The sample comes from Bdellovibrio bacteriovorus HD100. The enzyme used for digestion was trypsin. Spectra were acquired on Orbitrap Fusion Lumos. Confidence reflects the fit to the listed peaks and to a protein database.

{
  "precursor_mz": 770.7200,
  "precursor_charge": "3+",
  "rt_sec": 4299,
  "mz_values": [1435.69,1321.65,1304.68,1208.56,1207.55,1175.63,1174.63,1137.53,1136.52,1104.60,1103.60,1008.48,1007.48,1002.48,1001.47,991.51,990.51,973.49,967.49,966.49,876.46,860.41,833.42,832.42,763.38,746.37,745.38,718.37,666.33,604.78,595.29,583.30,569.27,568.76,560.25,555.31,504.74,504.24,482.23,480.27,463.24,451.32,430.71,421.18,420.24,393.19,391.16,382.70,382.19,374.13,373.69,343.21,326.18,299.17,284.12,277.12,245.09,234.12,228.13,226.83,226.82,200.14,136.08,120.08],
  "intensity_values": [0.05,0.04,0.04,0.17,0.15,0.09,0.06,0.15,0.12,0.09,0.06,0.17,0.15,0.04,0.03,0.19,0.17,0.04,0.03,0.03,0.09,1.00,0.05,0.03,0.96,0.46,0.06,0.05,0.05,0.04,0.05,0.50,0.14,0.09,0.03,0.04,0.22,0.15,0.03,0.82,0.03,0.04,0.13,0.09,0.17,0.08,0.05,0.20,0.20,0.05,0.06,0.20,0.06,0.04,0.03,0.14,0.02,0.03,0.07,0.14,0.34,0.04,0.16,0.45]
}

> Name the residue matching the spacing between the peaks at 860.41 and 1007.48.
The peaks are 147.07 apart, matching phenylalanine (F) with residue mass 147.07.

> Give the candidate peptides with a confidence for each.
[TMTpro]-DYYNFEALNIPADHPAR (0.99)

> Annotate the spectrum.
* 120.08 = imm F
* 136.08 = imm Y
* 200.14 = int LN-CO
* 228.13 = int LN
* 277.12 = int FE
* 284.12 = int PAD
* 299.17 = int ALN
* 326.18 = y3-NH3
* 343.21 = y3
* 382.19 = y7++
* 391.16 = int NFE
* 420.24 = b1
* 421.18 = int PADH
* 463.24 = y4-NH3
* 480.27 = y4
* 555.31 = a2
* 583.30 = b2
* 595.29 = y5
* 666.33 = y6
* 718.37 = a3
* 745.38 = y7-H2O
* 746.37 = b3
* 763.38 = y7
* 832.42 = a4
* 860.41 = b4
* 876.46 = y8
* 973.49 = y9-NH3
* 990.51 = y9
* 991.51 = y9 isotope
* 1007.48 = b5
* 1008.48 = b5 isotope
* 1103.60 = y10
* 1136.52 = b6
* 1137.53 = b6 isotope
* 1174.63 = y11
* 1207.55 = b7
* 1208.56 = b7 isotope

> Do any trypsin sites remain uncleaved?
No missed cleavages.

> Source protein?
Phenylalanine--tRNA ligase alpha subunit (pheS, Q6MMJ2), residues 138 to 154.

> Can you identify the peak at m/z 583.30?
It is b2 at m/z 583.30: the first 2 residues (DY), charge 1+.